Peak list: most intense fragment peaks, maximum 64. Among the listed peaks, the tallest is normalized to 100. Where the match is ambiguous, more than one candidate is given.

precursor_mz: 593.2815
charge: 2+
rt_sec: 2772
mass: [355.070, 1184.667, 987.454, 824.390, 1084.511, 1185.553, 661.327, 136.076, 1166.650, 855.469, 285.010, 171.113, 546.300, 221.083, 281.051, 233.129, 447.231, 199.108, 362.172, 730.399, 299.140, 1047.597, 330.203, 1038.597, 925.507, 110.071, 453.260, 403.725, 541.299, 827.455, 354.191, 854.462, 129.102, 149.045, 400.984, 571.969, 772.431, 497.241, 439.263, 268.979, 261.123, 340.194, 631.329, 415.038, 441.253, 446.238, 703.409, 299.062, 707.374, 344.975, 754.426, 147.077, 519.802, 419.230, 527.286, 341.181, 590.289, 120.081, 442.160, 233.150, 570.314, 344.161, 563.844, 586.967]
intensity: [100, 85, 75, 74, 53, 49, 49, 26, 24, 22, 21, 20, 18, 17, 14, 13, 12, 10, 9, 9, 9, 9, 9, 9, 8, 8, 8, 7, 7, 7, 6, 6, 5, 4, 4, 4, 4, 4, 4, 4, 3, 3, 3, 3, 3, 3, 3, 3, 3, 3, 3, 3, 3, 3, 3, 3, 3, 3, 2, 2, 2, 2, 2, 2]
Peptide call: TPYYDVSRNA - near certain, 99%
Monoisotopic mass: 1184.5462 Da; Precursor mass error: +1.9 ppm; Share of listed intensity explained: 45%; Bonds covered: 6 of 9; Protein: VIP peptides (VIP, P01282); Position in protein: 70-79; Organism: Homo sapiens; Precursor neutral mass: 1184.548 Da
Assignments: y8 at 987.454, y7 at 824.390, y9 at 1084.511, precursor at 1185.553, y6 at 661.327, imm. Y at 136.076, a2 at 171.113, y5 at 546.300, y4 at 447.231, b2 at 199.108, b3 at 362.172, internal YYD at 442.160, b3-H2O at 344.161

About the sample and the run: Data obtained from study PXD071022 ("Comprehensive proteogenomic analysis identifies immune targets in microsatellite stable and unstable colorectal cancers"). Organism(s): Homo sapiens. Sample details: material: primary tumor tissue (colon); clinical group: colorectal adenocarcinoma; extract: HLA class I peptides (W6/32 immunoprecipitation). Protease digestion: not performed. Instrument: Orbitrap Ascend.